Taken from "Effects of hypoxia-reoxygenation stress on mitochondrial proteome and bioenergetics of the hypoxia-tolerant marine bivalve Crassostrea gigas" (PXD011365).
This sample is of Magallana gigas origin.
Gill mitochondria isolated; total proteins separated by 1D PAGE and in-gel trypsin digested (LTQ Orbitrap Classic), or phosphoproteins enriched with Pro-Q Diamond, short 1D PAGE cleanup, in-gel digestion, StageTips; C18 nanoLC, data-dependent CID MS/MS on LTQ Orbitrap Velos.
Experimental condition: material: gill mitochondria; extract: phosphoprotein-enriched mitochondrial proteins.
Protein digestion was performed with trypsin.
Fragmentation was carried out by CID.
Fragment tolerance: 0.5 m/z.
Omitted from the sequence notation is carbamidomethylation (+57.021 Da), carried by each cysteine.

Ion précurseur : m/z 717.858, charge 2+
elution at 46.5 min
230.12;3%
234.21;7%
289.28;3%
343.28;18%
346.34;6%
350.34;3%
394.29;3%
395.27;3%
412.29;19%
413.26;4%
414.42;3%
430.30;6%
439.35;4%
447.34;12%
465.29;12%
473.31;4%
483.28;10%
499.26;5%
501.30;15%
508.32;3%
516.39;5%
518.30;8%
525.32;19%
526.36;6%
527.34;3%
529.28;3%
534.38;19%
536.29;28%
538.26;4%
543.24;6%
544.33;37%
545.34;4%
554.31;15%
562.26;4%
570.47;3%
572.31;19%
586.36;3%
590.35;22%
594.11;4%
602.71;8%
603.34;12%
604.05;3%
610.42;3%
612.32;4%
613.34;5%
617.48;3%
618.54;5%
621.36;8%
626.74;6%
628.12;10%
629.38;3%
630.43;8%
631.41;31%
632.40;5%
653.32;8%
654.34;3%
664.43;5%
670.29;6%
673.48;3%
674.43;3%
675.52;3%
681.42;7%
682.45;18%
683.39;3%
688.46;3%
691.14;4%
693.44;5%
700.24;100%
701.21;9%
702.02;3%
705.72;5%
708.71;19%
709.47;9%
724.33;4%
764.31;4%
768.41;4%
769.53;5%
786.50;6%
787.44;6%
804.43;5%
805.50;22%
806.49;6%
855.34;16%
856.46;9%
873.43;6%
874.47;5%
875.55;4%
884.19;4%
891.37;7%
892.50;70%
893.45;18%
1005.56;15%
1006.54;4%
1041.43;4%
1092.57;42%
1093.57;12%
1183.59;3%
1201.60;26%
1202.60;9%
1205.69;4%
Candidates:
1. NDISISSSSPNVSK (near certain, 99%)
Mods: none | Protein: PDZ domain-containing protein (A0A8W8MQE5) | Taxon: Magallana gigas | Order not fixed by the main ion series: N1-D2, N11-V12, S13-K14
Fragment annotation:
892.50: y9
1092.57: y11
544.33: y5
631.41: y6
1201.60: b12
805.50: y8
412.29: b4-H2O
525.32: b5-H2O
708.71: precursor-H2O(2+)
343.28: b3
893.45: y9 13C
1005.56: y10
447.34: y4
1093.57: y11 13C
603.34: y12(2+)
1202.60: b12 13C
630.43: b6
234.21: y2
891.37: b9
786.50: b8-H2O
873.43: b9-H2O
806.49: y8 13C
543.24: b5
632.40: y6 13C
804.43: b8
612.32: b6-H2O
545.34: y5 13C
1006.54: y10 13C
1205.69: y12
230.12: b2
1183.59: b12-H2O